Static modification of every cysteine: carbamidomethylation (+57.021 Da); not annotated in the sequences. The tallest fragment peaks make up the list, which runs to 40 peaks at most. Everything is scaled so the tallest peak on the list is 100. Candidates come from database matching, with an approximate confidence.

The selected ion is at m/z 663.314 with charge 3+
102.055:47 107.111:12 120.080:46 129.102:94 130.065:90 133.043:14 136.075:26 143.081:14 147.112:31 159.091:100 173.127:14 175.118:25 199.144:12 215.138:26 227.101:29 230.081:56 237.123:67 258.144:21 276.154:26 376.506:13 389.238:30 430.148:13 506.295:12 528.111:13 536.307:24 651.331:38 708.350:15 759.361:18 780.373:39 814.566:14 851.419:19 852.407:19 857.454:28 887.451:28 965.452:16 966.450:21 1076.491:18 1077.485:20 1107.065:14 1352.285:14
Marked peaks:
  147.112 y1 +K
  276.154 y2 +E
  389.238 y3 +L
  536.307 y4 +F
  651.331 y5 +D
  780.373 y6 +E
  851.419 y7 +A
  965.452 y8 +N
  506.295 b4
  708.350 b6 +DS
  129.102 y1-H2O
  258.144 y2-H2O
  1076.491 y9-H2O
  237.123 a2
  102.055 imm E
  120.080 imm F
  136.075 imm Y
  159.091 imm W
  1077.485 y9-H2O 13C
Leading candidate: TYKIDSWENAEDFLEK
Conf.: very strong
Runners-up: none
Modified residues: none | Molecular formula: C90H130N20O31 | Bond coverage: 10 of 15 | From protein: Nucleolar GTP-binding protein 2 (GNL2, Q13823) | Position in protein: 409-424 | Organism: Homo sapiens | Order not fixed by the main ion series: T1-I4, D5-S6, W7-E8

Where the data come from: The sample analysed here came from Homo sapiens. Recorded for this sample: strain: HEK293T; material: cells, streptavidin pull-down of biotinylated proteins; treatment: biotin; dose: 500 µM biotin; time: 0.5 h biotin labelling; medium: DMEM with 10% fetal bovine serum. Enzyme: trypsin. Instrument: LTQ Orbitrap Velos; fragmentation: HCD.